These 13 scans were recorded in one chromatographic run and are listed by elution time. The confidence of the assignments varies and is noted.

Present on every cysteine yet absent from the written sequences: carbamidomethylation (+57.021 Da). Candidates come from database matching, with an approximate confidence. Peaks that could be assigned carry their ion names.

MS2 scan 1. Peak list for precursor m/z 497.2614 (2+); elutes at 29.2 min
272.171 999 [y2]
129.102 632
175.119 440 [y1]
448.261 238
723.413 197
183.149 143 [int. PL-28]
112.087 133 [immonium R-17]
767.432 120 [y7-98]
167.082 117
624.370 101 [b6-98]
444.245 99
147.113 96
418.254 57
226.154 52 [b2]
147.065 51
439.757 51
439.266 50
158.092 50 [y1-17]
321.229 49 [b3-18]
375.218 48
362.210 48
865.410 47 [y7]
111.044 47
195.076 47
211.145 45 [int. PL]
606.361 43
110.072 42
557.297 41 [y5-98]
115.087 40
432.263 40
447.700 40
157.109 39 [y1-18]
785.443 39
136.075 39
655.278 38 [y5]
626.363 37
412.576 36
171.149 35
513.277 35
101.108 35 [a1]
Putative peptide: KPLTTT(+79.97)PR, 65%; or KPLT(+79.97)TTPR, 20%; or KPLTT(+79.97)TPR, 10%

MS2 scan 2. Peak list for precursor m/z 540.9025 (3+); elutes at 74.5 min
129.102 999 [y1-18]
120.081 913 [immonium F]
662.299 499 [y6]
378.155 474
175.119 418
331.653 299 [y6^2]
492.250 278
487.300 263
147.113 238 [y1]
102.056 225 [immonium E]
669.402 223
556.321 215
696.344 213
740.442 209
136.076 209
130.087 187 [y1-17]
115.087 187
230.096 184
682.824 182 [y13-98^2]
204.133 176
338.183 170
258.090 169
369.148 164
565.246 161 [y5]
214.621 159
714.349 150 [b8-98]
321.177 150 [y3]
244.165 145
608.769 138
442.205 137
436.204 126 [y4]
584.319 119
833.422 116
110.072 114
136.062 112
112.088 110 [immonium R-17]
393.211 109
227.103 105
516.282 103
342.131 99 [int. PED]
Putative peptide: ASSRVSGS(+79.97)FPEDSSK, 35%; or ASSRVS(+79.97)GSFPEDSSK, 35%; or ASS(+79.97)RVSGSFPEDSSK, 20%

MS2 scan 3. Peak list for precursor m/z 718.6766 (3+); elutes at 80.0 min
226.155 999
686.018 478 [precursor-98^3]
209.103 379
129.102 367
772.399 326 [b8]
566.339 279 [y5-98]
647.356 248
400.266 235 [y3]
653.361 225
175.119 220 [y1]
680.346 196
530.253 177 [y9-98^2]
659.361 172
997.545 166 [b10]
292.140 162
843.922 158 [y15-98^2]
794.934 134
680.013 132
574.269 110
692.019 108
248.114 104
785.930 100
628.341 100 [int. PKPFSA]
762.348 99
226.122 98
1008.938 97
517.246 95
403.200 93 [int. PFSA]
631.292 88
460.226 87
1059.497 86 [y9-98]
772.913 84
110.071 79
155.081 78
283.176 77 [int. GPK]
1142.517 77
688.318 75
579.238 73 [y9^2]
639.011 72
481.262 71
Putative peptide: SGPKPFSAPKPQTS(+79.97)PS(+79.97)PKR, 50%; or SGPKPFSAPKPQT(+79.97)SPS(+79.97)PKR, 35%

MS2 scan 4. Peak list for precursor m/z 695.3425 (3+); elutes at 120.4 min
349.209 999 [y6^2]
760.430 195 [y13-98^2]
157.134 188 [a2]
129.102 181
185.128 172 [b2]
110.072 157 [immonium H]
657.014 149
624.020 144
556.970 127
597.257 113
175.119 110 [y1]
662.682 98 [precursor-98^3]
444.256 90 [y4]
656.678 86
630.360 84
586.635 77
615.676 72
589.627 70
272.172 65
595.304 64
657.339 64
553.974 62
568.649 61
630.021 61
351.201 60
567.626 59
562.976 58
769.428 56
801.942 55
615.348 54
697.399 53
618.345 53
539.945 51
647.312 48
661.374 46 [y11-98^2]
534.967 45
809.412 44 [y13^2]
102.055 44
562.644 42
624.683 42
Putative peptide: ALTT(+79.97)PTHYKLT(+79.97)PRPATR, 75%; or ALT(+79.97)TPTHYKLT(+79.97)PRPATR, 10%

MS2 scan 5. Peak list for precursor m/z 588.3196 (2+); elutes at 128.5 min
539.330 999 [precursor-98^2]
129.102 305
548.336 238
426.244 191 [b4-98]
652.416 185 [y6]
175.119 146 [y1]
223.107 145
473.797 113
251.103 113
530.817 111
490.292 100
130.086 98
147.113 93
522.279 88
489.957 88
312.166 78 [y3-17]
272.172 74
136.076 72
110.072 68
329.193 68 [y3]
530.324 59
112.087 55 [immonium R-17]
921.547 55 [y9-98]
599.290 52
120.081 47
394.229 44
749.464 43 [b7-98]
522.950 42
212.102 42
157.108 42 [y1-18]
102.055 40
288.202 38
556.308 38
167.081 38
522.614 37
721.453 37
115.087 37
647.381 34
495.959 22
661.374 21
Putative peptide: RSLS(+79.97)PILPGR, 85%; or RS(+79.97)LSPILPGR, 5%
Residues the ladder does not order: R1-S4, P5-L7, P8-G9

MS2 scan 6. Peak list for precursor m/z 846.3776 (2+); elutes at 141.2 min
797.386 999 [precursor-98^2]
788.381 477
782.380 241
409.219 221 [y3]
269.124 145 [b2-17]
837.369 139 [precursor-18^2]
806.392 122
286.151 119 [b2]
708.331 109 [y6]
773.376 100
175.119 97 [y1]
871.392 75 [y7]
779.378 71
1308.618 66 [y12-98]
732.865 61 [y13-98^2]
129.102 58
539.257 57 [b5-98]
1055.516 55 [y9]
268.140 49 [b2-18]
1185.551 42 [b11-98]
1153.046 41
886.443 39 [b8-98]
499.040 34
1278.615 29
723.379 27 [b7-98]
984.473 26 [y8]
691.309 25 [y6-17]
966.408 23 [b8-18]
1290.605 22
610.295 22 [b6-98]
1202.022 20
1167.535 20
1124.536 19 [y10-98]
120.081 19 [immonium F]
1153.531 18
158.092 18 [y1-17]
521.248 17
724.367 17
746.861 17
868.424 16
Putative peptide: ERPSS(+79.97)AIYPSDSFR, 85%; or ERPS(+79.97)SAIYPSDSFR, 15%
Residues the ladder does not order: E1-R2, P3-S5, P9-D11, S12-F13

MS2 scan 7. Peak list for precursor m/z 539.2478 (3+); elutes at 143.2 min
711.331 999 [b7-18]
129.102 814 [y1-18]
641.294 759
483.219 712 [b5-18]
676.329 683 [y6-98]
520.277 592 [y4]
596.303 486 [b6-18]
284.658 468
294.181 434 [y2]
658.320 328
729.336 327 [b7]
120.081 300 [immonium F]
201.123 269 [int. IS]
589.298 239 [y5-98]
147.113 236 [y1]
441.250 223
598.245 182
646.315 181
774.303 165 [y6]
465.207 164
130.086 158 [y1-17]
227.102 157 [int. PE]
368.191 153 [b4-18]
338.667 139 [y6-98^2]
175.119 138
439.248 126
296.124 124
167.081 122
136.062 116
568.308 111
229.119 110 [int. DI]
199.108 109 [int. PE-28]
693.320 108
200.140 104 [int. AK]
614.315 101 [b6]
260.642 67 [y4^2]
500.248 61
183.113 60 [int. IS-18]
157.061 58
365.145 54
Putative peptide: EGAKDIDISS(+79.97)PEFK, 95%; or EGAKDIDIS(+79.97)SPEFK, 5%
Residues the ladder does not order: E1-I6, S9-S10, P11-E12

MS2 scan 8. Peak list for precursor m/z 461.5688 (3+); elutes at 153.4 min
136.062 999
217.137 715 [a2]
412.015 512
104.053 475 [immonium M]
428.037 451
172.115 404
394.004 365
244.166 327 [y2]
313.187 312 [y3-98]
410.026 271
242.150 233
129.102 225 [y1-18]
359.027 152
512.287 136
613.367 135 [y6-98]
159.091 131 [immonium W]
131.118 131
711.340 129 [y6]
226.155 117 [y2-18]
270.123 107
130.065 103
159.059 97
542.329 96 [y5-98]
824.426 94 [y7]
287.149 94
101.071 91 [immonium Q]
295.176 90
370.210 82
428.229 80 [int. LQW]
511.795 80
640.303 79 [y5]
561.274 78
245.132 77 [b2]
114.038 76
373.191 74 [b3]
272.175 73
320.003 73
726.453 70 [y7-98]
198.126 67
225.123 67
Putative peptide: MLQWLATKS(+79.97)PK, 98%
Residues the ladder does not order: M1-L2, T7-S9, P10-K11

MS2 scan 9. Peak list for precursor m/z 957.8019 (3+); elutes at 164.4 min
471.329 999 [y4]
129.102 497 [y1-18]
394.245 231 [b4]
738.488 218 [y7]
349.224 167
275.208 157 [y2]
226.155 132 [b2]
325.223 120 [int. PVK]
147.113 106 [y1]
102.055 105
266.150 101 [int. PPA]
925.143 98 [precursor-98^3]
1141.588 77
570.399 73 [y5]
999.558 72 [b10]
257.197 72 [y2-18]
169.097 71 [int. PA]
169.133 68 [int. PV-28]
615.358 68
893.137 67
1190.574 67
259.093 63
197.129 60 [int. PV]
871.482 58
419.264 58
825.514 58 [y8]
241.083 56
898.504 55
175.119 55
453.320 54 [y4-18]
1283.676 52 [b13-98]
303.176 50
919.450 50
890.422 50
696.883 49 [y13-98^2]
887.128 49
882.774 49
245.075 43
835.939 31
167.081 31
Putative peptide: KPPAPPSPVQSQS(+79.97)PS(+79.97)TNWSPAVPVKK, 35%; or KPPAPPSPVQSQS(+79.97)PST(+79.97)NWSPAVPVKK, 15%; or KPPAPPSPVQSQS(+79.97)PSTNWS(+79.97)PAVPVKK, 10%; or KPPAPPSPVQS(+79.97)QSPS(+79.97)TNWSPAVPVKK, 10%

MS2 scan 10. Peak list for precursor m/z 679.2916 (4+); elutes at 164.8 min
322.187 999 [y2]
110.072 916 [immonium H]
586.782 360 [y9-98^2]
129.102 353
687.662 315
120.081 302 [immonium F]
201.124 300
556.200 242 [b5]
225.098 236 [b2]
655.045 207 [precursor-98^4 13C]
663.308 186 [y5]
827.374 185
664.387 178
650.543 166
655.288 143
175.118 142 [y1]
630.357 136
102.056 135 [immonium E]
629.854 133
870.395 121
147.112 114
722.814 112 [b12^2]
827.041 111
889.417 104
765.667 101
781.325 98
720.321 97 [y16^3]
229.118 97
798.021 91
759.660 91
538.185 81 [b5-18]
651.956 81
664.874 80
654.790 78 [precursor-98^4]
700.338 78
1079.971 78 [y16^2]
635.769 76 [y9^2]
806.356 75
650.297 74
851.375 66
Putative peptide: HSSEDFRFPPEDFRHS(+79.97)PEDFR, 90%
Residues the ladder does not order: H1-S2, S3-D5, F6-D12, F13-S16, P17-D19

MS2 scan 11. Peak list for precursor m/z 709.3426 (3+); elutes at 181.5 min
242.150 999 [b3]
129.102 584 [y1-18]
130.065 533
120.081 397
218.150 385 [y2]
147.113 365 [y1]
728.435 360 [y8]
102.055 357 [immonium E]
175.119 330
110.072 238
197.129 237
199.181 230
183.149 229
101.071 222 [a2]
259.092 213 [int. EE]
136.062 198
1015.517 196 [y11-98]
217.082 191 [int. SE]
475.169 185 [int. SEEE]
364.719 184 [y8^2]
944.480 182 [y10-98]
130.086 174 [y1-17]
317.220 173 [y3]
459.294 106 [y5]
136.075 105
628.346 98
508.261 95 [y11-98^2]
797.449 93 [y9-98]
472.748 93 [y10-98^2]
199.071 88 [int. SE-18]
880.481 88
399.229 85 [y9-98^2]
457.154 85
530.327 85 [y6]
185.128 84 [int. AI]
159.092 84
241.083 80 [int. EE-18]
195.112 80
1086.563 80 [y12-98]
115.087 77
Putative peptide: GAILSEEELAAM(+15.99)S(+79.97)PTAAAVAK, 99%
Residues the ladder does not order: G1-I3, L4-S13, P14-T15

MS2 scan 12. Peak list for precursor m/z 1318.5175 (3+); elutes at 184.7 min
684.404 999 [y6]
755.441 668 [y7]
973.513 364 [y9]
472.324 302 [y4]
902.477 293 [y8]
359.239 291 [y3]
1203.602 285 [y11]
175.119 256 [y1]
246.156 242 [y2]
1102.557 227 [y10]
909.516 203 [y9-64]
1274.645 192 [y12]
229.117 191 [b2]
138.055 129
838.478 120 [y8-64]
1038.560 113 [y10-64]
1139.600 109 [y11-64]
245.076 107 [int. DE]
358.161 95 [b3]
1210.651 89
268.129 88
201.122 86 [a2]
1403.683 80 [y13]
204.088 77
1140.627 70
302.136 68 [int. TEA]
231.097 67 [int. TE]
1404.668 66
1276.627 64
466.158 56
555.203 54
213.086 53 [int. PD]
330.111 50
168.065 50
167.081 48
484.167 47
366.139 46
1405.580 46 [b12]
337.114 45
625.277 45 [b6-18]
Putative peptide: IDEPSTPYHSM(+15.99)MGDDEDACS(+79.97)DTEATEAM(+15.99)APDILAR, 30%; or IDEPSTPYHSMM(+15.99)GDDEDACS(+79.97)DTEATEAM(+15.99)APDILAR, 25%; or IDEPST(+79.97)PYHSM(+15.99)MGDDEDACSDTEATEAM(+15.99)APDILAR, 10%; or IDEPSTPYHSM(+15.99)MGDDEDACSDT(+79.97)EATEAM(+15.99)APDILAR, 5%

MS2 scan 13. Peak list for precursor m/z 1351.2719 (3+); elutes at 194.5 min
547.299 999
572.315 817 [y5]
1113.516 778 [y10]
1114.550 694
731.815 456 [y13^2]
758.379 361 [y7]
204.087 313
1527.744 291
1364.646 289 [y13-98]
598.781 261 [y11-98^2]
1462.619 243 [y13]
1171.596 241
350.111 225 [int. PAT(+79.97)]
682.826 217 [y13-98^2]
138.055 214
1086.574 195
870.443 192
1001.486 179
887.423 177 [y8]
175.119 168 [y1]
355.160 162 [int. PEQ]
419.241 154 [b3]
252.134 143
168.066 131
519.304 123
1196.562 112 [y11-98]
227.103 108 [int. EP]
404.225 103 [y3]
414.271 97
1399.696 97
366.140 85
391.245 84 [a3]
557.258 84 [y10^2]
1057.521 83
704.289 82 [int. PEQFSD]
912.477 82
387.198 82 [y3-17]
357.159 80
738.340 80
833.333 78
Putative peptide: RYVEPPEMIGPM(+15.99)LPEQFSDEVEPAT(+79.97)PEEGEPATQR, 45%; or RYVEPPEM(+15.99)IGPMLPEQFSDEVEPAT(+79.97)PEEGEPATQR, 45%

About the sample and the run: Source organism: Homo sapiens. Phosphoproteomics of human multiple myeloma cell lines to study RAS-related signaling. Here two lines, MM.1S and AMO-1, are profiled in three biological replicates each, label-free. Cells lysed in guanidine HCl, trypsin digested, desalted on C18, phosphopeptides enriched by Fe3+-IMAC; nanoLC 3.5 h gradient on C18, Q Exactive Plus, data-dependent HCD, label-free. Conditions of this sample: health: multiple myeloma; strain: AMO-1; extract: phosphopeptide enrichment (Fe3+-IMAC). The digestion used trypsin. The measurements used Q Exactive Plus as the mass spectrometer and HCD for fragmentation.